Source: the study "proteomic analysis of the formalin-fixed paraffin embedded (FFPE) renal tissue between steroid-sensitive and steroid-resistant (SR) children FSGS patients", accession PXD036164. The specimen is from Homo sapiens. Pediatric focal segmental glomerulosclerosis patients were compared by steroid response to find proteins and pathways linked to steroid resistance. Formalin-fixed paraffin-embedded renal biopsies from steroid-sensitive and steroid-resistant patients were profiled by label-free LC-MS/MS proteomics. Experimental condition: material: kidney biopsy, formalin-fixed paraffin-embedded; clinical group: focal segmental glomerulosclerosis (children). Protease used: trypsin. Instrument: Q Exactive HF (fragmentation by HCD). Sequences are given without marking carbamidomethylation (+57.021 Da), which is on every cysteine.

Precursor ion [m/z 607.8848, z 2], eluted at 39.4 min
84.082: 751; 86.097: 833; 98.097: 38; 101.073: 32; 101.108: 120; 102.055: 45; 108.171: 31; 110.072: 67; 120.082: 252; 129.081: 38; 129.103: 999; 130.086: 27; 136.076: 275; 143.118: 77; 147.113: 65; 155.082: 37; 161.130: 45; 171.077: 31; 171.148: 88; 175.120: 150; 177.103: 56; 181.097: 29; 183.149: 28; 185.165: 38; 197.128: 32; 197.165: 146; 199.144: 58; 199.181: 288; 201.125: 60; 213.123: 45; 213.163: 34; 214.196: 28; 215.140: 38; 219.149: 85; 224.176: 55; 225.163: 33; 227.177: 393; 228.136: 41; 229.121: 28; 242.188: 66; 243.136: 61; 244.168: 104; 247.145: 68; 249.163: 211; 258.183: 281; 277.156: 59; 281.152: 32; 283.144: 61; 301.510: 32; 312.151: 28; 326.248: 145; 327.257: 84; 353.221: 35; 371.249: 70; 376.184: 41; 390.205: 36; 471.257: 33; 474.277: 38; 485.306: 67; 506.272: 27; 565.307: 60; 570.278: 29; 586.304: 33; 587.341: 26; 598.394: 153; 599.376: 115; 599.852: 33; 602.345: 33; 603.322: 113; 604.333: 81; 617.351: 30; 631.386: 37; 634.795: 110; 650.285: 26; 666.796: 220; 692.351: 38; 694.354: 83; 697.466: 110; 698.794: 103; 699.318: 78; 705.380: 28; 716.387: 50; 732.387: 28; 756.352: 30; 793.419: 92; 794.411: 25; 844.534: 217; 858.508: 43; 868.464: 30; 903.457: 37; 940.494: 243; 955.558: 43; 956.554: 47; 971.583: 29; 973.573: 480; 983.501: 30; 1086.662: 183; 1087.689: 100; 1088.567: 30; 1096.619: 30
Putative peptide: no reliable match
Neutral mass: 1213.755 Da